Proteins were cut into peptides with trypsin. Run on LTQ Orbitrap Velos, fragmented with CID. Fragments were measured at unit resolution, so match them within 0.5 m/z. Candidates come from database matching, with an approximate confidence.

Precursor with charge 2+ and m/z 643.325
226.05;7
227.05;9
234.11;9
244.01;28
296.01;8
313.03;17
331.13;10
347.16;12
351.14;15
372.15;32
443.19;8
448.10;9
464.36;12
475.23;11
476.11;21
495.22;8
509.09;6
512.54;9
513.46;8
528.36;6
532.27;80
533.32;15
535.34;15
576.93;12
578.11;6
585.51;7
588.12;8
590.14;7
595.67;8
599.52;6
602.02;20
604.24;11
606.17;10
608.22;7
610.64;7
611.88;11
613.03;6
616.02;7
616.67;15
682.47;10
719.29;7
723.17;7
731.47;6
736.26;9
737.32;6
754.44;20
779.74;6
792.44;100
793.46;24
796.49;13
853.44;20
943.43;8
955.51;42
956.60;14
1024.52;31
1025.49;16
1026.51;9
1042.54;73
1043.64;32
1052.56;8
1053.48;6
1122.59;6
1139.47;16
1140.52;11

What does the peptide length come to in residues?
Its length is 11 residues.

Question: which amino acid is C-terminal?
K, lysine.

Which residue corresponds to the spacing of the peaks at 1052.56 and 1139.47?
The separation is 86.91, consistent with serine (S) at residue mass 87.03.

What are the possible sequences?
{"DQSYFLGQLSK": "high"}

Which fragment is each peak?
226.05 is b2-H2O; 227.05 is b2-NH3; 234.11 is y2; 244.01 is b2; 313.03 is b3-H2O; 331.13 is b3; 347.16 is y3; 475.23 is y4; 476.11 is b4-H2O; 532.27 is y5; 533.32 is y5 M+1; 576.93 is y10-H2O++; 736.26 is b6-H2O; 754.44 is b6; 792.44 is y7; 793.46 is y7 M+1; 955.51 is y8; 956.60 is y8 M+1; 1024.52 is a9 or y9-H2O; 1042.54 is y9; 1043.64 is y9 M+1; 1052.56 is b9; 1053.48 is b9 M+1; 1122.59 is b10-NH3; 1139.47 is b10; 1140.52 is b10 M+1

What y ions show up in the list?
y2, y3, y4, y5, y7, y8 and y9.